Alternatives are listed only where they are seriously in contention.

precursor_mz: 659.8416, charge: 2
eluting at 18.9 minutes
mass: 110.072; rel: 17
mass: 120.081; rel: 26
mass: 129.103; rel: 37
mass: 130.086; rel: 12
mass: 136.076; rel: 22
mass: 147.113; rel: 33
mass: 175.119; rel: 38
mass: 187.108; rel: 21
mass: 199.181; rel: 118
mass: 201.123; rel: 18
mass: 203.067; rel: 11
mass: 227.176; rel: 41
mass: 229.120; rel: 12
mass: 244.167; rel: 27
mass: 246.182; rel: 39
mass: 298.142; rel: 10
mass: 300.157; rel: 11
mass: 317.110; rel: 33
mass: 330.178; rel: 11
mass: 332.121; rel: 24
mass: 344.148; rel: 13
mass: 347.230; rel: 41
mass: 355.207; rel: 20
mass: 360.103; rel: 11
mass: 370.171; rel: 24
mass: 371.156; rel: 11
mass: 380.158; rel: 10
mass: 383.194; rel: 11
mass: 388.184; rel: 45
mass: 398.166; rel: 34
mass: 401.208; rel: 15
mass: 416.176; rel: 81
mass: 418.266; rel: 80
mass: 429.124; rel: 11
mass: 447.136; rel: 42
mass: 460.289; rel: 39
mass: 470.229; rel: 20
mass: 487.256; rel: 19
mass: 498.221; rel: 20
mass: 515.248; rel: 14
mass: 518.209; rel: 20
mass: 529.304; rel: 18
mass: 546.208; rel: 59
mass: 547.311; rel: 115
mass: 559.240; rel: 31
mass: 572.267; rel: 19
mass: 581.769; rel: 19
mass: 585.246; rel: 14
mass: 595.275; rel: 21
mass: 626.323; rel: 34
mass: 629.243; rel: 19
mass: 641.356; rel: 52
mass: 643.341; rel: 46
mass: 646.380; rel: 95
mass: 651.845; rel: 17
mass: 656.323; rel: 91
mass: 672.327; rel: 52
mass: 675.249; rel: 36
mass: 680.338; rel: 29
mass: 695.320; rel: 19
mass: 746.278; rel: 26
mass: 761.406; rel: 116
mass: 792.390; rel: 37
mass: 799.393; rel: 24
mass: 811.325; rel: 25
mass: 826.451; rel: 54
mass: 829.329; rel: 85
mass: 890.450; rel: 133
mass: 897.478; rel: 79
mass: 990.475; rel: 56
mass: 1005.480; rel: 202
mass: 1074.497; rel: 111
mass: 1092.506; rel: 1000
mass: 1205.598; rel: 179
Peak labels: 147.113 [y1], 246.182 [y2], 347.230 [y3], 418.266 [y4], 547.311 [y5], 646.380 [y6], 761.406 [y7], 890.450 [y8], 1005.480 [y9], 1092.506 [y10], 1205.598 [y11], 227.176 [b2], 129.103 [y1-H2O], 130.086 [y1-NH3], 529.304 [y5-H2O], 1074.497 [y10-H2O], 199.181 [a2], 201.123 [int. LS], 203.067 [int. SD], 229.120 [int. VE], 300.157 [int. VEA], 344.148 [int. EDV], 360.103 [int. DED], 447.136 [int. SDED]
Hits: {"ILSDEDVEATVK": "99%"}
Modified residues: none | Formula: C56H95N13O23 | Error: +1.7 ppm | Explained intensity: 61% | Backbone bonds with an ion: 11 of 11 | Observed mass: 1317.669 Da | Order taken from the database: none

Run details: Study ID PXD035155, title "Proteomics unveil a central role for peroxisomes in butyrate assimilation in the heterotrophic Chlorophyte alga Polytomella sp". In terms of species, the sample is from Polytomella sp. SAG 198.80. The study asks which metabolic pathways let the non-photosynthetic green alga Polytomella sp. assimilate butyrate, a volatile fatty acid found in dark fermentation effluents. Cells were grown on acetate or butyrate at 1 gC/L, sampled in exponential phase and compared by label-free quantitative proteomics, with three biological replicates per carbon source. The proteins were cleaved with trypsin. Acquisition instrument: Q Exactive HF.